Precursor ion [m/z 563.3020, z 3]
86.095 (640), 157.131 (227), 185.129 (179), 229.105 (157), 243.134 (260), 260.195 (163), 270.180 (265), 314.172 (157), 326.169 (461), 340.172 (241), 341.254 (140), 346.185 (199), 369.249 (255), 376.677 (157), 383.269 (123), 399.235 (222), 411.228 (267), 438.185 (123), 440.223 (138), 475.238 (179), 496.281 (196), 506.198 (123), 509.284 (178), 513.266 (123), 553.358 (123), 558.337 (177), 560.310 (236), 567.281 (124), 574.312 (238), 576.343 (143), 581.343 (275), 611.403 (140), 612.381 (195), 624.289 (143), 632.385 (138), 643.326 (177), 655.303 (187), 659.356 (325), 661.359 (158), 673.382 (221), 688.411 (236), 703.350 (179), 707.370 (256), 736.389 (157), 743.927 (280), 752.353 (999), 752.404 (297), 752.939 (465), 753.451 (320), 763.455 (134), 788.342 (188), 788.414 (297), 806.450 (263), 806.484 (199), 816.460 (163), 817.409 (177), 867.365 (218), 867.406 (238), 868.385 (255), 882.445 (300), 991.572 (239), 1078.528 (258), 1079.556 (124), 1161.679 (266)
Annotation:
mz,ion
411.228,y3
655.303,y5
752.353,y6
376.677,y6++
867.365,y7
270.180,b3
369.249,b4
341.254,a4
326.169,PLD internal
86.095,imm. L/I
ID: VIGVLEPLDPEDYTK - 0.90
Chemical formula: C77H122N16O26 | Mass error: +7.4 ppm | Share of listed intensity explained: 24% | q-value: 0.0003 | From protein: Elongation factor G, mitochondrial (GFM1, Q96RP9) | Location: 552-566 | Taxon: Homo sapiens | Stretches of unproven order: V1-G3, L5-L8, E11-D12, Y13-K15

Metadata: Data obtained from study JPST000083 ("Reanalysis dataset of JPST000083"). The sample originates from Homo sapiens. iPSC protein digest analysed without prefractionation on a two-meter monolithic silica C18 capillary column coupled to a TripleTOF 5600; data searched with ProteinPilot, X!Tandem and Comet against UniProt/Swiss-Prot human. Conditions of this sample: strain: 414C2 induced pluripotent stem cell line; material: cells. Enzyme: trypsin. What were the spectra measured on? TripleTOF 5600.